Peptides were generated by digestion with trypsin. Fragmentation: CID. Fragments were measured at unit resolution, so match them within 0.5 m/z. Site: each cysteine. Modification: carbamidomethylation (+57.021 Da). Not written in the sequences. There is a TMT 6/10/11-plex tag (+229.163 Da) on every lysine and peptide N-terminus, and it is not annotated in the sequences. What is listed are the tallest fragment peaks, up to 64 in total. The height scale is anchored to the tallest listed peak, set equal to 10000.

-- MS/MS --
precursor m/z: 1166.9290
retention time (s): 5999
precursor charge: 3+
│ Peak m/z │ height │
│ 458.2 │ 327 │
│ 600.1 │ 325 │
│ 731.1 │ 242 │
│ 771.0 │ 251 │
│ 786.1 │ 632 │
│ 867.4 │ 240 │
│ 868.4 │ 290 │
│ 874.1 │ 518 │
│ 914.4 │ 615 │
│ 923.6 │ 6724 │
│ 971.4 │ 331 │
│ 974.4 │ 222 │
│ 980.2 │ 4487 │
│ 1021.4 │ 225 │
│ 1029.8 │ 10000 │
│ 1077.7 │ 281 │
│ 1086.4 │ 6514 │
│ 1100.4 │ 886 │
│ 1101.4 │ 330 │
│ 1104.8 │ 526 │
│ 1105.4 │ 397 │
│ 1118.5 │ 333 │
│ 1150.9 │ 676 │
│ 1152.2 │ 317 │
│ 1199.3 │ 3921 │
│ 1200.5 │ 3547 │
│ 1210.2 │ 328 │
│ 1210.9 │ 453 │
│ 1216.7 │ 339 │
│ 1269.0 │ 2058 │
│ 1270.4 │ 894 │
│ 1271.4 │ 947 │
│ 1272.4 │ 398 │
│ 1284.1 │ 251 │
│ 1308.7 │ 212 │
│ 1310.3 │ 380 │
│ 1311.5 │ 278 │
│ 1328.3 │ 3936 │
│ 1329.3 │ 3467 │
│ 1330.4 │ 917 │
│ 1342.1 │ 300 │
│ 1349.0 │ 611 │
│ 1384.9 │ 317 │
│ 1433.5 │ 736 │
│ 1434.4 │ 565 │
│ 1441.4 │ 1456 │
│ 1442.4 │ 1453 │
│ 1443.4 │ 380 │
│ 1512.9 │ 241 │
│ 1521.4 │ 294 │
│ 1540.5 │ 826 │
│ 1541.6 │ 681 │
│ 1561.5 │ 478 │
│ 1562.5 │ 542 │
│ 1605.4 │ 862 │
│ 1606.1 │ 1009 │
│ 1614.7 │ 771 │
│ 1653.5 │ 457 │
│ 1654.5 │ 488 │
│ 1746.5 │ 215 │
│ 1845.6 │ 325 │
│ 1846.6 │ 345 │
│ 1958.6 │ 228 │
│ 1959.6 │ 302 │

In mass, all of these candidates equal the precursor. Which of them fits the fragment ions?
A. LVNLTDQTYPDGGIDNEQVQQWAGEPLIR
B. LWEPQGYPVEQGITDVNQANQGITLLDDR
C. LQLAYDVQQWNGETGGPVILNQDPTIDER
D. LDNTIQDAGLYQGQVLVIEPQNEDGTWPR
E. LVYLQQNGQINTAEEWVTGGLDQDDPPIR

LDNTIQDAGLYQGQVLVIEPQNEDGTWPR, option D.

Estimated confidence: confident, 99%
Identified fragments: 600.1 y10^2; 731.1 y6; 786.1 b5; 923.6 b15^2; 980.2 b16^2; 1029.8 b17^2; 1086.4 b18^2; 1100.4 b8; 1101.4 b8 isotope; 1199.3 y10; 1270.4 b10; 1310.3 y11-H2O; 1311.5 y11-H2O isotope; 1328.3 y11; 1329.3 y11 isotope; 1433.5 b11; 1434.4 b11 isotope; 1441.4 y12; 1442.4 y12 isotope; 1540.5 y13; 1541.6 y13 isotope; 1561.5 b12; 1562.5 b12 isotope; 1605.4 b27-H2O^2; 1746.5 b14; 1845.6 b15; 1846.6 b15 isotope